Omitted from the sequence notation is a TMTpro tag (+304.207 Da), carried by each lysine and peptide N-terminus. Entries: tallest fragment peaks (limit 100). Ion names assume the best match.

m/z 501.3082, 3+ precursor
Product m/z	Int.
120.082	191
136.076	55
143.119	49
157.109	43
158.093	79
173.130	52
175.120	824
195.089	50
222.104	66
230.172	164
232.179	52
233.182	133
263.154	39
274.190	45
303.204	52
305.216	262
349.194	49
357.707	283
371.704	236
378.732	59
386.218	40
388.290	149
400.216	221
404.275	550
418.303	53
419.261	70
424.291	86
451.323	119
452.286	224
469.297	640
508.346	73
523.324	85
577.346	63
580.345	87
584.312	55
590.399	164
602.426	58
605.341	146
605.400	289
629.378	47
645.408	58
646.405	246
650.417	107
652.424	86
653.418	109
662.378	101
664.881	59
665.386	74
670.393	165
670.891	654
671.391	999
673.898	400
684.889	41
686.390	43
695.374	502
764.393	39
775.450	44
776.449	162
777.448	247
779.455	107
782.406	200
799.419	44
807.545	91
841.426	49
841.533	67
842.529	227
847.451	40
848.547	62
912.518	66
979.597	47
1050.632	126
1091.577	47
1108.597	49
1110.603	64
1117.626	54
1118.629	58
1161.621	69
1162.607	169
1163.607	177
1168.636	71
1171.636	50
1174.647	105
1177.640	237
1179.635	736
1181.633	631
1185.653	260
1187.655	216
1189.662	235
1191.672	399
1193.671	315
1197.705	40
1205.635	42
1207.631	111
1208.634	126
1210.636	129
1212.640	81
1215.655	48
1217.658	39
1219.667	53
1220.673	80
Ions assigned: 175.12 [y1]; 404.28 [y4++]; 695.37 [b4]; 305.22 [tag ion]; 452.29 [b1]; 782.41 [b5]; 120.08 [F immonium]; 590.40 [y2-NH3]; 1050.63 [y7]; 807.55 [y4]; 580.35 [b3]; 424.29 [a1]; 523.32 [b2]; 158.09 [y1-NH3]; 979.60 [y6]; 157.11 [y1-H2O]; 764.39 [b5-H2O]
ID: FAGDSLKR
Est. probability: 0.98
Modifications: only the fixed ones
Theoretical neutral mass: 1500.8910 Da
Precursor mass error: +7.9 ppm
Share of listed intensity explained: 23%
Protein: Dystonin (Dst, Q91ZU6)
Residues: 1419-1426
Observed mass: 1500.903 Da

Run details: Sampled organism(s): Mus musculus. The sample: run type: fraction series; material: hippocampus; fraction: 13. Digested with trypsin. Precursors were fragmented using HCD; instrument: Orbitrap Exploris 480.